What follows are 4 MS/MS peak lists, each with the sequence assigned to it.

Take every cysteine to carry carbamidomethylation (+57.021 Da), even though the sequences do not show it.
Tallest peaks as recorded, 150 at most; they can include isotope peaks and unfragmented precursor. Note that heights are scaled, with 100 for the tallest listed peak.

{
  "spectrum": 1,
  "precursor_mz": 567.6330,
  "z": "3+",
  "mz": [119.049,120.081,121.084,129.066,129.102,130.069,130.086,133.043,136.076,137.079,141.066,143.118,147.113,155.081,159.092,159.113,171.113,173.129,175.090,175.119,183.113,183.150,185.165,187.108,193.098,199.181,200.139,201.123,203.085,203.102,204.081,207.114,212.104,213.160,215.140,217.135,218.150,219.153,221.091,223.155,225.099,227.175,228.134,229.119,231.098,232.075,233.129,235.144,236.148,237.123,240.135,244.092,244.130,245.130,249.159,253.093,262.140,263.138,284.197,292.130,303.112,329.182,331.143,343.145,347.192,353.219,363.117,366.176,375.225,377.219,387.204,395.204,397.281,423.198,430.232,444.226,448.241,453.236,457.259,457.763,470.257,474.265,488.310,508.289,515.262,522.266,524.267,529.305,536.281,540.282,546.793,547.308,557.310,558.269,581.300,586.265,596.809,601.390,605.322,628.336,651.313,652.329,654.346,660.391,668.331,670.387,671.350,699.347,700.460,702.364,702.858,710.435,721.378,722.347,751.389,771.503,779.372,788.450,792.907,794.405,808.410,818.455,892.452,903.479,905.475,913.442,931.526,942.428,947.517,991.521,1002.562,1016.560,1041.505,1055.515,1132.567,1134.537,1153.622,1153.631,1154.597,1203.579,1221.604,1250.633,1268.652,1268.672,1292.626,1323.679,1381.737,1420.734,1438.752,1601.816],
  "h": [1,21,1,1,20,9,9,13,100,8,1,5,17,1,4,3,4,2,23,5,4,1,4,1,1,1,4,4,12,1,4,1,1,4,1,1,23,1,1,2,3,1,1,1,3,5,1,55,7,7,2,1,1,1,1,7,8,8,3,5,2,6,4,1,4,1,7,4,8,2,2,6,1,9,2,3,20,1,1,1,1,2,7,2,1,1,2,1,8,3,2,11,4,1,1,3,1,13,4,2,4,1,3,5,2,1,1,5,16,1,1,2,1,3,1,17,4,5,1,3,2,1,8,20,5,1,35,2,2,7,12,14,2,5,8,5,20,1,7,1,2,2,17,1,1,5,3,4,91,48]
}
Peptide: VYGIDHIDQLVTEAK [very high, 99%]
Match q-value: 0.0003; Protein: Protein-L-isoaspartate(D-aspartate) O-methyltransferase (NEMVEDRAFT_v1g203274, A7RWP0)
Peak identities: y1 +K (147.113), y2 +A (218.150), y3 +E (347.192), y4 +T (448.241), y5 +V (547.308), y6 +L (660.391), y7 +Q (788.450), y8 +D (903.479), y9 +I (1016.560), y10 +H (1153.622), y11 +D (1268.652), y12 +I (1381.737), y13 +G (1438.752), y14 +Y (1601.816), b2 +VY (263.138), b8 (913.442), b9 +Q (1041.505), y1-H2O (129.102), y1-NH3 (130.086), y2-H2O (200.139), y2-NH3 (201.123), y3-H2O (329.182), y4-H2O (430.232), y11-H2O (1250.633), y13-H2O (1420.734), y14-NH3(2+) (792.907), b2-H2O (245.130), a2 (235.144), internal-GI-CO (143.118), internal-GI (171.113), internal-LV-CO (185.165), internal-YG-CO (193.098), internal-TE-CO (203.102), internal-LV (213.160), internal-YG (221.091), internal-DH-CO (225.099), internal-ID (229.119), internal-TE (231.098), internal-DQ (244.092), internal-DH (253.093), internal-IDH (366.176), internal-GIDH (423.198), internal-IDQL (470.257), imm Y (136.076), imm Y+i (137.079), y2+i (219.153), a2+i (236.148)

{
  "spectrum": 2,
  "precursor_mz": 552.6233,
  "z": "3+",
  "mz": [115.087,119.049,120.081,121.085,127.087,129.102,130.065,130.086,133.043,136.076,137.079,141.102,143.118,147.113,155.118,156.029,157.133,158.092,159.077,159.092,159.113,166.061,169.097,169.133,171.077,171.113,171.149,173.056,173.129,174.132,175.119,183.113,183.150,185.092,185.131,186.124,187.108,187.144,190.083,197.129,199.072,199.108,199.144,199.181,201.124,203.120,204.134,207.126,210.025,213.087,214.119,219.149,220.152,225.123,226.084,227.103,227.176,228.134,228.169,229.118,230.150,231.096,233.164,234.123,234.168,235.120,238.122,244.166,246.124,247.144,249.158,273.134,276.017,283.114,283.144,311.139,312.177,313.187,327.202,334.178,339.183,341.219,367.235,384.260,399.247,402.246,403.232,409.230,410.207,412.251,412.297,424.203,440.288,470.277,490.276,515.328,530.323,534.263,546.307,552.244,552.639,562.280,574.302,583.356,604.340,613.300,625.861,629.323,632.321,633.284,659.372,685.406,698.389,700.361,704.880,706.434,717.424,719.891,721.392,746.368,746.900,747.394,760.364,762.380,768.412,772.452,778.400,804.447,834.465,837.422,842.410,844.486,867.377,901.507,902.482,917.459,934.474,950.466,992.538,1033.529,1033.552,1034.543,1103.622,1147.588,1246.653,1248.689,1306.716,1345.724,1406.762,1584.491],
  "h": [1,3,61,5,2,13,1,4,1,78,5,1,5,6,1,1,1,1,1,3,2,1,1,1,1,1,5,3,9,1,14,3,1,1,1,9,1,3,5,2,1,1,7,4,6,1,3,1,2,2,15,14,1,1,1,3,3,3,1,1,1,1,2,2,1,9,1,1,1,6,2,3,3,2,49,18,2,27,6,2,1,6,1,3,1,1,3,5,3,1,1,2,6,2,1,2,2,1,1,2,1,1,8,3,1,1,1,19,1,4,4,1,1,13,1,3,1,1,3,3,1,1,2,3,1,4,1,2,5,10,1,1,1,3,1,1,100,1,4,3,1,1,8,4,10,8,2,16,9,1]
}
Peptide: YFVVNVPHAPEIDR [very high, 99%]
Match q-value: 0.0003
Peak identities: y1 +R (175.119), y3 +ID (403.232), y5 +PE (629.323), y6 +A (700.361), y7 +H (837.422), y8 +P (934.474), y10 +NV (1147.588), y10(2+) (574.302), y11 +V (1246.653), y12 +V (1345.724), y13(2+) +F (746.900), b2 +YF (311.139), b3 +V (410.207), y1-NH3 (158.092), a2 (283.144), internal-AP-CO (141.102), internal-AP (169.097), internal-VP-CO (169.133), internal-VV-CO (171.149), internal-VN-CO (186.124), internal-VP (197.129), internal-PE-CO (199.108), internal-VV (199.144), internal-ID-CO (201.124), internal-PH-CO (207.126), internal-VN (214.119), internal-FV-CO (219.149), internal-PE (227.103), internal-ID (229.118), internal-PH (235.120), internal-FV (247.144), internal-VVN (313.187), imm F (120.081), imm Y (136.076), imm F+i (121.085), imm Y+i (137.079), internal-FV-CO+i (220.152)

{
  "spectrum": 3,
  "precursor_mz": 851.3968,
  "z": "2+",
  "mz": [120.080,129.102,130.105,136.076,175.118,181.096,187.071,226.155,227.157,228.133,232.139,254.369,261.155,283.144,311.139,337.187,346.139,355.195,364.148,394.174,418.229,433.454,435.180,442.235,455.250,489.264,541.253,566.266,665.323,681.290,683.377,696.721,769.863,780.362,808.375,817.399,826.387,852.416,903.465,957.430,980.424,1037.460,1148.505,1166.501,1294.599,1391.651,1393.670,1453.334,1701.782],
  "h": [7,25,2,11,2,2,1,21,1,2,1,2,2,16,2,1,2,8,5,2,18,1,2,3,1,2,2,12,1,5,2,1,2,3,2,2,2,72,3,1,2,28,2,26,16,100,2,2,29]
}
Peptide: YFPKEGEAVDYNGGR [very high, 99%]
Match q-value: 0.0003; Protein: Protein disulfide-isomerase (NEMVEDRAFT_v1g118540, A7SHH5)
Peak identities: y1 +R (175.118), y2 +G (232.139), y5 +YNG (566.266), y6 +D (681.290), y7 +V (780.362), y10 +GEA (1037.460), y11 +E (1166.501), y12 +K (1294.599), y13 +P (1391.651), y14(2+) +F (769.863), b2 +YF (311.139), b5 +PKE (665.323), y11-H2O (1148.505), a2 (283.144), precursor (1701.782), internal-EG (187.071), internal-PK (226.155), internal-PKE-H2O (337.187), internal-PKE (355.195), imm F (120.080), imm Y (136.076), internal-PK+i (227.157)

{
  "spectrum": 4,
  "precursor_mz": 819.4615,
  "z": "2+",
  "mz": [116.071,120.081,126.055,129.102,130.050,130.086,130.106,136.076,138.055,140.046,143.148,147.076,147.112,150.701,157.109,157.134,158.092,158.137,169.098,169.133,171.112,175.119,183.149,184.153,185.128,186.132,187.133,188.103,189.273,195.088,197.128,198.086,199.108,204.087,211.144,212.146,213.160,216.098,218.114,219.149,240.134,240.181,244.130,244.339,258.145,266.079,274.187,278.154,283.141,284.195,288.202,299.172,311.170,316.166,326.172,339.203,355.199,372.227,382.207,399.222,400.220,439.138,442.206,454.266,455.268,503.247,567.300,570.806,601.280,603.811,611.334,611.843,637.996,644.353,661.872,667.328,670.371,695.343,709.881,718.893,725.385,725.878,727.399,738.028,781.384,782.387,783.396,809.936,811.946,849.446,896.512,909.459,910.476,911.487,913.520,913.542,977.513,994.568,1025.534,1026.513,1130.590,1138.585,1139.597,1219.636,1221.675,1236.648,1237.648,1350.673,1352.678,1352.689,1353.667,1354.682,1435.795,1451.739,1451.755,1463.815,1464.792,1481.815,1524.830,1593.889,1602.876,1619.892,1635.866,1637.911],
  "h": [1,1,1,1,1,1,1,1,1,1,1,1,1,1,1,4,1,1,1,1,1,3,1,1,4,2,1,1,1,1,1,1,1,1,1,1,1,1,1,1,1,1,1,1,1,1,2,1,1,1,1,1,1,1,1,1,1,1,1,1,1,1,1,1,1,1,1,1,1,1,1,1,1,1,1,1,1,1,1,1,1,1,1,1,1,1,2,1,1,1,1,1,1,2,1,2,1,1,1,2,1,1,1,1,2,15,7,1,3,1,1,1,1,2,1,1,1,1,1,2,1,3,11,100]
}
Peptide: LANTPVELRPMQIR [high, 90%]
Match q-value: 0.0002; Protein: Alpha-mannosidase (NEMVEDRAFT_v1g244860, A7SFA1)
Peak identities: y1 +R (175.119), y2 +I (288.202), y5 +PMQ (644.353), y7 +LR (913.542), y12(2+) (727.399), y13 +A (1524.830), b2 +LA (185.128), b3 +N (299.172), b4 +T (400.220), b7 +PVE (725.385), b9 +LR (994.568), b13 (1463.815), y1-H2O (157.109), y1-NH3 (158.092), y7-NH3 (896.512), y10-NH3 (1221.675), y11-NH3(2+) (661.872), y12-H2O (1435.795), y12-NH3(2+) (718.893), b4-H2O (382.207), a2 (157.134), a4 (372.227), precursor (1637.911), a2+i (158.137)

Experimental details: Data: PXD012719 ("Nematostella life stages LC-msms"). Sample source (organism): Nematostella vectensis. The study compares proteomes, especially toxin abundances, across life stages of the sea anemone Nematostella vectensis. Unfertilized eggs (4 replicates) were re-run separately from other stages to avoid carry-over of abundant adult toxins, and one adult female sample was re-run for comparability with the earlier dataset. The peptides come from proteins digested with trypsin. Instrument used: Q Exactive. Processing: isotope clusters collapsed and converted to charge 1; other peaks left as measured.